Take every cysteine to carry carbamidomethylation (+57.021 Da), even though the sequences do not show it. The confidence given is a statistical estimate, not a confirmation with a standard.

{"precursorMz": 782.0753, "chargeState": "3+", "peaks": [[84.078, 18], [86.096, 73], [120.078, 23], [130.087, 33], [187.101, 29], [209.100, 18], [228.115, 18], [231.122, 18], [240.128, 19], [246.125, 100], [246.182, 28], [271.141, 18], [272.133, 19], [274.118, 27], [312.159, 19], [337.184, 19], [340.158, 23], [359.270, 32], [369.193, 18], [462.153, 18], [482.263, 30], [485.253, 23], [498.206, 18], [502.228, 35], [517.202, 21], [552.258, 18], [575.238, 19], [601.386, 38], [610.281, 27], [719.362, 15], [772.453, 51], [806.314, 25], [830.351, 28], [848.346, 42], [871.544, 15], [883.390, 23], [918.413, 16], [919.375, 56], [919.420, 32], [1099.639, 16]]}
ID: CIIDSSGDALAAALDVGNIELVK
Certainty: 0.90
Chemical formula: C100H170N26O36S; Monoisotopic mass: 2343.1992 Da; Precursor error: +2.1 ppm; Bonds covered: 9 of 22; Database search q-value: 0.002; Precursor neutral mass: 2343.204 Da; Residues whose order the peaks leave open: C1-I2, I3-D4, S5-D8, L10-A13, L14-V16, G17-N18, I19-E20, V22-K23
Annotated peaks: 86.096: Imm-L/I, 130.087: y1-NH3, 246.125: a2, 246.182: y2, 271.141: internal-VGN, 274.118: b2, 359.270: y3, 369.193: b3-H2O, 502.228: b4, 601.386: y5, 772.453: y7, 830.351: b8-H2O, 848.346: b8, 919.375: b9, 1099.639: y10

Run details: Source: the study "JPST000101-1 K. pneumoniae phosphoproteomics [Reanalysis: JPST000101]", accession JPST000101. The sample was obtained from Klebsiella pneumoniae. Sample conditions: extract: phosphopeptide enrichment. Proteolysis was carried out with trypsin. Data were collected on TripleTOF 5600.